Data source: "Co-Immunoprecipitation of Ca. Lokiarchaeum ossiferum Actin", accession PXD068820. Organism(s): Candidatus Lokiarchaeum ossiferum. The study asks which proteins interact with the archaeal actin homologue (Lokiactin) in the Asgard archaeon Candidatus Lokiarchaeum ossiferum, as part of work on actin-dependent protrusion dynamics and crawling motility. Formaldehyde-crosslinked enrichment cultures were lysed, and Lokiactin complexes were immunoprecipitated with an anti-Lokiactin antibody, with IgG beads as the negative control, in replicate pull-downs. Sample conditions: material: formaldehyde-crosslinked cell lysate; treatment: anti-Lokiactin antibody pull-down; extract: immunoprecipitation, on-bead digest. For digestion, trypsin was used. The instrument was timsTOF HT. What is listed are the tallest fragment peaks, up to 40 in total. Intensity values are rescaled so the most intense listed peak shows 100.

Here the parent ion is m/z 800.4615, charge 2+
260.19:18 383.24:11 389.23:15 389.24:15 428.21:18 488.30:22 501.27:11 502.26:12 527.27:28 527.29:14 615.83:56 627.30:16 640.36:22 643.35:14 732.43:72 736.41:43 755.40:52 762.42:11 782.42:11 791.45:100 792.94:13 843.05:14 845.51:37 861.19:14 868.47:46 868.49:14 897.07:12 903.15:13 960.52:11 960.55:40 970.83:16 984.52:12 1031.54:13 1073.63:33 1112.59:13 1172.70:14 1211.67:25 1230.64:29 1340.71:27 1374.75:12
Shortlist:
#1 KPSDVLDLPFVELK, probability 99%
Molecular formula: C75H122N16O22
Monoisotopic mass: 1598.8920 Da
Error: +10.3 ppm
Matched intensity: 64%
Cleavages seen: 10 of 13
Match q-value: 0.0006
Protein: Uncharacterized protein (NEF87_003044, A0ABY6HW21)
Residues: 25-38
Measured neutral mass: 1598.908 Da
Ions assigned: 260.19 [y2] | 389.24 [y3] | 428.21 [b4] | 488.30 [y4] | 527.29 [b5] | 640.36 [b6] | 732.43 [y6] | 736.41 [y13(2+)] | 755.40 [b7] | 791.45 [precursor-H2O(2+)] | 845.51 [y7] | 868.47 [b8] | 960.55 [y8] | 1073.63 [y9] | 1112.59 [b10] | 1172.70 [y10] | 1211.67 [b11] | 1340.71 [b12] | 1374.75 [y12]